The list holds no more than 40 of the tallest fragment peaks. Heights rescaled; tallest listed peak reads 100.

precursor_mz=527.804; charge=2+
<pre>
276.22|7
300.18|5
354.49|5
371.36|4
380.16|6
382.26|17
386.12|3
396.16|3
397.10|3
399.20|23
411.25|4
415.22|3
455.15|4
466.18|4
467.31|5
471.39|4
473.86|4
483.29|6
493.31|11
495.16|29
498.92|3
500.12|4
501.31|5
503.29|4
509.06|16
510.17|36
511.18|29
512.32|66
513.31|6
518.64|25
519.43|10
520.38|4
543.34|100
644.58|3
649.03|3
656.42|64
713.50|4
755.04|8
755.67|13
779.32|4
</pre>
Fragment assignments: y2 276.22; b4 300.18; b5-NH3 382.26; b5 399.20; b6 512.32; b6 isotope 513.31; prec-H2O++ 518.64; y5 543.34; y6 656.42; y7 755.67
Possible peptides:
* GGGQVLPGLTR, almost certain, 99%
Modified residues: none
Calculated mass: 1053.5931 Da
Explained intensity: 59%
Bond coverage: 4 of 10
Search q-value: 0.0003

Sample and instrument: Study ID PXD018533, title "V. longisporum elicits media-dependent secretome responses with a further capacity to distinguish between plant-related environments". Organism of origin: Verticillium longisporum. Supernatant proteins precipitated with TCA/acetone, separated by 12% SDS-PAGE, lanes cut into ten slices, in-gel trypsin digestion; C18 PepMap nano-LC with LTQ Velos Pro MS/MS; Proteome Discoverer Sequest/Mascot search, spectral counting. The sample: strain: Vl43; material: culture supernatant (exoproteome); medium: simulated xylem medium; time: 4 days in test medium after 4 days pre-culture. The digestion used trypsin. Acquisition details: instrument LTQ Orbitrap Velos, fragmentation CID. Expect fragment mass errors of up to 0.5 m/z.